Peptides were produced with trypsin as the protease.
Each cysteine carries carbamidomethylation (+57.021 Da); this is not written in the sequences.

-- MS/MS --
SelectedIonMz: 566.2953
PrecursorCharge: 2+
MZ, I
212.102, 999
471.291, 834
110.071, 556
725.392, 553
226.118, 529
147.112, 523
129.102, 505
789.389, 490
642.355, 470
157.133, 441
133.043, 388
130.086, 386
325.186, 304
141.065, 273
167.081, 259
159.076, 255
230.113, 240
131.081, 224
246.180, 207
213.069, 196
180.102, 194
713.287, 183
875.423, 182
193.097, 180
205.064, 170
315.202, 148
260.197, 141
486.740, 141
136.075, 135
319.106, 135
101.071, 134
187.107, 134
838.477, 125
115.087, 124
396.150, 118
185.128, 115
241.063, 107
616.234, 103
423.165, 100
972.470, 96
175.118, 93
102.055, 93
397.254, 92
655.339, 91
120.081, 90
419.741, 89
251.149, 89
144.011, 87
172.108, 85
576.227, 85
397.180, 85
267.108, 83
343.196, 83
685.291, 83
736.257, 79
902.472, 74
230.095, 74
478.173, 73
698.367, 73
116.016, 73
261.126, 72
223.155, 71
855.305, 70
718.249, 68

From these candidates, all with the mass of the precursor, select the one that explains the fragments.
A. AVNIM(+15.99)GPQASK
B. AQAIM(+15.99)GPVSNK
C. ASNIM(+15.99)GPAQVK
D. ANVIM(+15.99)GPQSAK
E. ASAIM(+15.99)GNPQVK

E
Matched b and y ions by option: 1 for A, 1 for B, 3 for C, 1 for D and 9 for E.

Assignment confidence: 0.99
Ions assigned:
ion	m/z
immonium Q	101.071
y1-H2O	129.102
y1-NH3	130.086
a2	131.081
b2-H2O	141.065
y1	147.112
AI-CO internal	157.133
b2	159.076
AI internal	185.128
M(+15.99)G internal	205.064
b3-H2O	212.102
PQ internal	226.118
b3	230.113
y2	246.180
IM(+15.99) internal	261.126
a4	315.202
M(+15.99)GN internal	319.106
b4-H2O	325.186
b4	343.196
GNPQ internal	397.180
y4	471.291
y6	642.355
y7-CH4SO	725.392
y7	789.389
y8-CH4SO	838.477
y8	902.472